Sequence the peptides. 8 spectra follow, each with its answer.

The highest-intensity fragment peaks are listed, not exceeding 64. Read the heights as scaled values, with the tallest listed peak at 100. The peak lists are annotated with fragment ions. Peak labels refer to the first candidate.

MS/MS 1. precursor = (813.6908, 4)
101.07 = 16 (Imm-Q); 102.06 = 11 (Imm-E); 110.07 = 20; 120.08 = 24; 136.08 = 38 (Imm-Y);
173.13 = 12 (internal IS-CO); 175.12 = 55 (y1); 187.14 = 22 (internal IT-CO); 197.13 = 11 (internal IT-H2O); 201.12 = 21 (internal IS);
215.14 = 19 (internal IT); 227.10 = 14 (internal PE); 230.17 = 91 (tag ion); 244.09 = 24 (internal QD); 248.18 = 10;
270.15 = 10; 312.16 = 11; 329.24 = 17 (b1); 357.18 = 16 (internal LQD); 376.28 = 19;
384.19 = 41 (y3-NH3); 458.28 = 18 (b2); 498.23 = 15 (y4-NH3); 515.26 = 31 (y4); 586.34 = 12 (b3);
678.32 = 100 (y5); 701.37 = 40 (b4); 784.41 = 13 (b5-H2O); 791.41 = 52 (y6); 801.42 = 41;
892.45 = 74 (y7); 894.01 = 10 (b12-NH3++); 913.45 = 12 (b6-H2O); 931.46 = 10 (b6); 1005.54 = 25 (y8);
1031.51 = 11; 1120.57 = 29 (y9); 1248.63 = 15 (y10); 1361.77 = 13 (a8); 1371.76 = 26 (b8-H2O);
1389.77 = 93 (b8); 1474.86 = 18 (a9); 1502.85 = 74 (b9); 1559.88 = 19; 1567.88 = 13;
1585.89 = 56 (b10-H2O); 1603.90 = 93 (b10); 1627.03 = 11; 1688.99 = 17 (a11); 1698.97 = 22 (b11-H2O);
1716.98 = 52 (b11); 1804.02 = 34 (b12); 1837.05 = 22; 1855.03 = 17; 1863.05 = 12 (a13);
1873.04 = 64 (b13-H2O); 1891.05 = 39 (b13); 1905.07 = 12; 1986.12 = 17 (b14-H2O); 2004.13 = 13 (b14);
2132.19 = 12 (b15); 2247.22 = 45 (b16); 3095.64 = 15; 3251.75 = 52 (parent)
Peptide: [TMT6plex]-VEQDTETK[TMT6plex]ITISSLQDLTLYNPER
ID confidence: very strong
Next best: none close
Formula: C136[13C]8H237N33[15N]2O49
Share of listed intensity explained: 86%
Precursor neutral mass: 3250.734 Da

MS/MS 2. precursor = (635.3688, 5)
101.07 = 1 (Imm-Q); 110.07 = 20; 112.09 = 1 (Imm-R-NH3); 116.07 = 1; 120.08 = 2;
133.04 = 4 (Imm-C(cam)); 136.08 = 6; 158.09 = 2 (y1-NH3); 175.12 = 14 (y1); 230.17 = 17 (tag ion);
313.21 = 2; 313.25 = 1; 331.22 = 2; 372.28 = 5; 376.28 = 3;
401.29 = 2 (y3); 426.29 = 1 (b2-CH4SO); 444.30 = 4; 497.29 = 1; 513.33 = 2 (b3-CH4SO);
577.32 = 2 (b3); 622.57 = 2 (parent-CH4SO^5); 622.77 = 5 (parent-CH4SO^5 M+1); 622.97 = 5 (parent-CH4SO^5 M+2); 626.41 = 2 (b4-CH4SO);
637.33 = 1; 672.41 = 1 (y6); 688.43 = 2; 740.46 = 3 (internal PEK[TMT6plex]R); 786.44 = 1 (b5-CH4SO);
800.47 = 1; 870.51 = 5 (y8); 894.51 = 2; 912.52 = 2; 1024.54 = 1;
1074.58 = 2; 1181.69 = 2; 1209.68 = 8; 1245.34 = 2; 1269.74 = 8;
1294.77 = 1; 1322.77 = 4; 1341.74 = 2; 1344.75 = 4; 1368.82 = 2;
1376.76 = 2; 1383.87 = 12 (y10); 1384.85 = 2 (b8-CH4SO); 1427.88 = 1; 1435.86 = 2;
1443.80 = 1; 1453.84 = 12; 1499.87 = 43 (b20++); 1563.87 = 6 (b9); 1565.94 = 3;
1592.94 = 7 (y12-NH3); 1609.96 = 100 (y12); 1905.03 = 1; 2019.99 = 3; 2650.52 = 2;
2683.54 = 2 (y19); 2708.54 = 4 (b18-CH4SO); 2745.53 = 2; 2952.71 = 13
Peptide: [TMT6plex]-M[Oxidation]ISLC[Carbamidomethyl]LQK[TMT6plex]DPEK[TMT6plex]RPTAAELLR
ID confidence: strong
Next best: none close
Formula: C130[13C]12H245N34[15N]3O39S2
Share of listed intensity explained: 64%
Precursor neutral mass: 3171.808 Da

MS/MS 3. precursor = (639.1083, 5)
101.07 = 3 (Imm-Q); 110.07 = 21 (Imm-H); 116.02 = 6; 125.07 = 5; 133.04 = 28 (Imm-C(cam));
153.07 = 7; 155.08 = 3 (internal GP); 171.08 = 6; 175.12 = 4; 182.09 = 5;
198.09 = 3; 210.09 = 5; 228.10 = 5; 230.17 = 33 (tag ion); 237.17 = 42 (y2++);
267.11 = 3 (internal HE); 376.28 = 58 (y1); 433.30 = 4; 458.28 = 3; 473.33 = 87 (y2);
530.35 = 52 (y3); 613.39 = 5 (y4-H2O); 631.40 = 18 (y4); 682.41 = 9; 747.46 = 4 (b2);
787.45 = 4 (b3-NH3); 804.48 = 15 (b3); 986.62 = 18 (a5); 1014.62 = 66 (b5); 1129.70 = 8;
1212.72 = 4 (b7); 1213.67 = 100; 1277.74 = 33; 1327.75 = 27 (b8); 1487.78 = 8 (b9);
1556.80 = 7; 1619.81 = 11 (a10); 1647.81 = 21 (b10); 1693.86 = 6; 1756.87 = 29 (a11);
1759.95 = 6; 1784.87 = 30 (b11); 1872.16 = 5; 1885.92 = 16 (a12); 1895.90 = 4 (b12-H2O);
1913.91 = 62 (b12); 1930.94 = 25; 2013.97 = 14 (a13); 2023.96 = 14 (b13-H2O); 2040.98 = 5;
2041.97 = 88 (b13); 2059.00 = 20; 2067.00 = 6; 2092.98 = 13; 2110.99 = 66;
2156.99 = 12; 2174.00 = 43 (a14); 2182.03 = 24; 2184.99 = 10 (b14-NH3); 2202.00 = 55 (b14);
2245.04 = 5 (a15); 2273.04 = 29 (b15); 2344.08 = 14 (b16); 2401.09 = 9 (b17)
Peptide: [TMT6plex]-C[Carbamidomethyl]K[TMT6plex]GPLPTDC[Carbamidomethyl]C[Carbamidomethyl]HEQC[Carbamidomethyl]AAGC[Carbamidomethyl]TGPK[TMT6plex]
ID confidence: very strong
Next best: none close
Formula: C122[13C]12H218N35[15N]3O41S5
Share of listed intensity explained: 71%
Precursor neutral mass: 3190.505 Da

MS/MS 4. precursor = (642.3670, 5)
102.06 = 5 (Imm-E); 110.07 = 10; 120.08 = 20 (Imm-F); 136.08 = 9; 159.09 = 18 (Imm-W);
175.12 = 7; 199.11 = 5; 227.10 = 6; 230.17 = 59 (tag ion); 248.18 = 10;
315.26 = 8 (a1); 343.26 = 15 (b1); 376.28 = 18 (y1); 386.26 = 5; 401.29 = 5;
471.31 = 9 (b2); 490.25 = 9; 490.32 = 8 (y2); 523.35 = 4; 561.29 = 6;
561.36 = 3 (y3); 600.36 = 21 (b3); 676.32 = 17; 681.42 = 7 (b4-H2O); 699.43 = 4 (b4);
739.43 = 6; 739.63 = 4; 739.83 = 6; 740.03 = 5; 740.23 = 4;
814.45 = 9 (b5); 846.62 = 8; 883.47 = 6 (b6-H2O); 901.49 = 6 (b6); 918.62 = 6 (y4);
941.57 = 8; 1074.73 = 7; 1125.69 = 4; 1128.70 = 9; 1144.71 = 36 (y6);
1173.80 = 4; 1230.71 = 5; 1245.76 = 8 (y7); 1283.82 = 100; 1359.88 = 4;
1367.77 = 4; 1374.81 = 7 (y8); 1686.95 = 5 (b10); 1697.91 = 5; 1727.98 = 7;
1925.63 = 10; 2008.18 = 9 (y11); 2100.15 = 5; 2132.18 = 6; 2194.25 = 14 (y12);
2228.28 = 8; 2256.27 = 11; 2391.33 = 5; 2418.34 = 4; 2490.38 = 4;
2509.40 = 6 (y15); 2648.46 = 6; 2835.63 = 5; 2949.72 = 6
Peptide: [TMT6plex]-LQEVDSLWK[TMT6plex]EFETPEK[TMT6plex]ANK[TMT6plex]
ID confidence: very strong
Next best: none close
Formula: C135[13C]16H239N29[15N]4O42
Share of listed intensity explained: 46%
Precursor neutral mass: 3206.799 Da

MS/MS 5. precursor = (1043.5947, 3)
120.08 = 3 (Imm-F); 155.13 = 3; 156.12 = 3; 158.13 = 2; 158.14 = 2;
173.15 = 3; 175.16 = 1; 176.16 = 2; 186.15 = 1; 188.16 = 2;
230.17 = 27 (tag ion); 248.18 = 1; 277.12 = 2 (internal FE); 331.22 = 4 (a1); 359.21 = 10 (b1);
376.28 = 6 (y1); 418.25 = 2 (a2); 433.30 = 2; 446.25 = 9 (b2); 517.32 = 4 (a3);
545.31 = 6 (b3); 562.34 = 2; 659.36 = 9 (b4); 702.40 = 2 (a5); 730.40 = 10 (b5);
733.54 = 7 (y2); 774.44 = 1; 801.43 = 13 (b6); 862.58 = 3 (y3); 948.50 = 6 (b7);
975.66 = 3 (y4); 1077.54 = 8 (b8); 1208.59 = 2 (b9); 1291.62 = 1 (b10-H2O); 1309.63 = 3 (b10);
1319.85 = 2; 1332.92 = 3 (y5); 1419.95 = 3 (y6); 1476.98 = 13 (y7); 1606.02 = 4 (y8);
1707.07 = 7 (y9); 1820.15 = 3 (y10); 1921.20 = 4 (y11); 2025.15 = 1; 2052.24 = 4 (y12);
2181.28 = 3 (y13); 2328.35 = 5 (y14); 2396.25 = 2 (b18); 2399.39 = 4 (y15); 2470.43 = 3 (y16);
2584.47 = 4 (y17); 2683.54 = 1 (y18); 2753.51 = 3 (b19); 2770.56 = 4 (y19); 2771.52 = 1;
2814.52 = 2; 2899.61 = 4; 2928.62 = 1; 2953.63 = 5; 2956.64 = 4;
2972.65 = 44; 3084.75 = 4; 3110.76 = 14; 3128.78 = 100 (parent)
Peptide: [TMT6plex]-ESVNAAFEMTLTEGSK[TMT6plex]LEK[TMT6plex]K[TMT6plex]
ID confidence: very strong
Next best: none close
Formula: C127[13C]16H238N28[15N]4O42S
Share of listed intensity explained: 74%
Precursor neutral mass: 3127.762 Da

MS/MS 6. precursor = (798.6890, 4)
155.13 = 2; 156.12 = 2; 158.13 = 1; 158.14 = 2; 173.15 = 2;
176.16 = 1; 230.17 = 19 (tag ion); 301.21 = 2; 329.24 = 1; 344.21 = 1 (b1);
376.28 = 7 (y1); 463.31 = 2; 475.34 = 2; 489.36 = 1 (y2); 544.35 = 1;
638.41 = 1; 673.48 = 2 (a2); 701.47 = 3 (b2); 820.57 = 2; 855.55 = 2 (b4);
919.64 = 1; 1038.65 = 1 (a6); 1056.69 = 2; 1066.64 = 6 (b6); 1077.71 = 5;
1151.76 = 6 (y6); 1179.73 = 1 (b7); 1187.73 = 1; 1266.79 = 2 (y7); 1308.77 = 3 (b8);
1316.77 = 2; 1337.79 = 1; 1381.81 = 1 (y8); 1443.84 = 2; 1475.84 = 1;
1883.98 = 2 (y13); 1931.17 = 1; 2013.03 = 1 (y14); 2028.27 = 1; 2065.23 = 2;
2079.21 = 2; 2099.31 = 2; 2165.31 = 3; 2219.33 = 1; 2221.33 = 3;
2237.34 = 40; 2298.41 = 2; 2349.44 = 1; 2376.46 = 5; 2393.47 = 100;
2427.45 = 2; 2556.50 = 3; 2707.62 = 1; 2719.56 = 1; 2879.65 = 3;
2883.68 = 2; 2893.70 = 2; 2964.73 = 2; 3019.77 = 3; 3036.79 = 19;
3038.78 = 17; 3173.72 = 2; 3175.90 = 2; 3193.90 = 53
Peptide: [TMT6plex]-NK[TMT6plex]PGPNIESGNEDDDASFK[TMT6plex]IK[TMT6plex]
ID confidence: strong
Next best: none close
Formula: C128[13C]16H231N31[15N]4O45
Share of listed intensity explained: 16%
Precursor neutral mass: 3190.727 Da

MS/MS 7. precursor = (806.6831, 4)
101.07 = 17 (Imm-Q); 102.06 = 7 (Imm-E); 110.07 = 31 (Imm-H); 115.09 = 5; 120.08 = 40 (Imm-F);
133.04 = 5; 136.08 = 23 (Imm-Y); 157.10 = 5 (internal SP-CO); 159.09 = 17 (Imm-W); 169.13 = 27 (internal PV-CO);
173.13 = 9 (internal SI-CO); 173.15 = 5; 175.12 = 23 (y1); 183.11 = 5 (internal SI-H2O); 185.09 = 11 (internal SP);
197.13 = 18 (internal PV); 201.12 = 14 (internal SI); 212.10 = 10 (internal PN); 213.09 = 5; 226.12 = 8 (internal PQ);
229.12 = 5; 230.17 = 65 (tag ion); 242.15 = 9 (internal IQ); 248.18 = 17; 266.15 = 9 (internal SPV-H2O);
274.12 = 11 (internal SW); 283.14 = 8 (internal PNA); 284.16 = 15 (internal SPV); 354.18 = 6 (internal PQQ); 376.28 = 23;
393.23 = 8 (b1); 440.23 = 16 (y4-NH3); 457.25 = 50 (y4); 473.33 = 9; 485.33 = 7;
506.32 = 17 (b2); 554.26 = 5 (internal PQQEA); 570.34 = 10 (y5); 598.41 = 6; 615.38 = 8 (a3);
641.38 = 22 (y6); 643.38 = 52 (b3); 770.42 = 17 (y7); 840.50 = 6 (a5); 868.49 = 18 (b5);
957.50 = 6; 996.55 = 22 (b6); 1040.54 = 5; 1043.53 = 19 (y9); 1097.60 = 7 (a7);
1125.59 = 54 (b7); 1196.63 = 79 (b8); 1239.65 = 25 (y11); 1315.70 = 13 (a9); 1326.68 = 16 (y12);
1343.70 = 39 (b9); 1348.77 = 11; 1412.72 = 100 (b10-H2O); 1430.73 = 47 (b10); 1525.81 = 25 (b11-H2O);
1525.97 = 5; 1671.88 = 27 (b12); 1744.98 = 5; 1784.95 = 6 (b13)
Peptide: [TMT6plex]-YIHPQQEAFSIQLISPVSWEAIPNAR
ID confidence: very strong
Next best: none close
Formula: C146[13C]4H228N37[15N]O41
Share of listed intensity explained: 90%
Precursor neutral mass: 3222.703 Da

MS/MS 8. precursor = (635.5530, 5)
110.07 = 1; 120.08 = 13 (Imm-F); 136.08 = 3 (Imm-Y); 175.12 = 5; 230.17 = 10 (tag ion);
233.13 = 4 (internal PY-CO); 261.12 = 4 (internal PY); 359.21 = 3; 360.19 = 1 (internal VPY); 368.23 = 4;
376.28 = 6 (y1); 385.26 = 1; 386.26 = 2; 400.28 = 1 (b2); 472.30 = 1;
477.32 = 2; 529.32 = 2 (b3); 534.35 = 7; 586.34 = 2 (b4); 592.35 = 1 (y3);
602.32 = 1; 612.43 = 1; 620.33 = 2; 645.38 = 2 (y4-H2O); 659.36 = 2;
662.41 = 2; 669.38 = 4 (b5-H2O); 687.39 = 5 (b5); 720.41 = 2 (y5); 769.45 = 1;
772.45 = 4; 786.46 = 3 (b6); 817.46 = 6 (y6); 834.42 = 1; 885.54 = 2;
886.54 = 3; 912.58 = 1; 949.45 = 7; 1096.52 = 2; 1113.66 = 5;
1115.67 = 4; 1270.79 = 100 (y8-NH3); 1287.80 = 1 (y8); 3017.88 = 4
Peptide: [TMT6plex]-GIEGTVPYVTTDYNFK[TMT6plex]LPGASEK[TMT6plex]
ID confidence: strong
Next best: none close
Formula: C137[13C]12H232N29[15N]3O43
Share of listed intensity explained: 71%
Precursor neutral mass: 3172.729 Da

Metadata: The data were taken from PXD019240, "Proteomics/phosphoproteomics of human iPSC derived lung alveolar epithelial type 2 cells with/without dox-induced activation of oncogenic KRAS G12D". The analysed material came from Homo sapiens. Digestion was done with trypsin. Acquisition was done on Q Exactive HF-X. Note that fragments of known charge are reported as if singly charged.